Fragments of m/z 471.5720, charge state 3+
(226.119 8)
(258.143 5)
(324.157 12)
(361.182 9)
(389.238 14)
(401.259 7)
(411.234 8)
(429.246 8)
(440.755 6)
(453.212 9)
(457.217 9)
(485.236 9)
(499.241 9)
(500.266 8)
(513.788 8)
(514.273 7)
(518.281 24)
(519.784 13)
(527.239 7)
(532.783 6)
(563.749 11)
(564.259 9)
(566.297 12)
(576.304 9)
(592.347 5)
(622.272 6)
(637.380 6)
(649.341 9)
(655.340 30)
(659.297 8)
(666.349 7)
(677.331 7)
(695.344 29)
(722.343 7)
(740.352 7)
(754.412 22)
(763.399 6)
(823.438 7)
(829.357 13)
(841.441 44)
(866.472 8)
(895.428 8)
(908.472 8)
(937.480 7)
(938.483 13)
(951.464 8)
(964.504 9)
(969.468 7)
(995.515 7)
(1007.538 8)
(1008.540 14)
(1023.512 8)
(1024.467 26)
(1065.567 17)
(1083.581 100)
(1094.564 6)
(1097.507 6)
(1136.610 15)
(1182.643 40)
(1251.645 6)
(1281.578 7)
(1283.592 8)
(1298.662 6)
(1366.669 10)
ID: DDVGK(cam)SVHELEK (0.55) / (cam)-DDVGKSVHELEK (0.15) / DD(cam)VGKSVHELEK (0.10)
Localization is not certain.
Ion assignments, assuming the first: 258.14 -> y2-H2O; 389.24 -> y3; 429.25 -> internal-VGK(cam)S; 453.21 -> internal-SVHE; 500.27 -> y4-H2O; 513.79 -> y8²⁺; 518.28 -> y4; 649.34 -> y11²⁺; 655.34 -> y5; 659.30 -> b6; 740.35 -> b7-H2O; 754.41 -> y6; 823.44 -> y7-H2O; 841.44 -> y7; 895.43 -> b8; 1008.54 -> y8-H2O; 1024.47 -> b9; 1065.57 -> y9-H2O; 1083.58 -> y9; 1182.64 -> y10

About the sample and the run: Sample organism: Mus musculus. Experimental condition: material: bone marrow myeloma cells; treatment: immunoprecipitation with anti-YBX1 antibody; extract: YBX1 immunoprecipitate, in-gel trypsin digest. Peptides were generated by digestion with trypsin. Measured on Q Exactive HF (CID).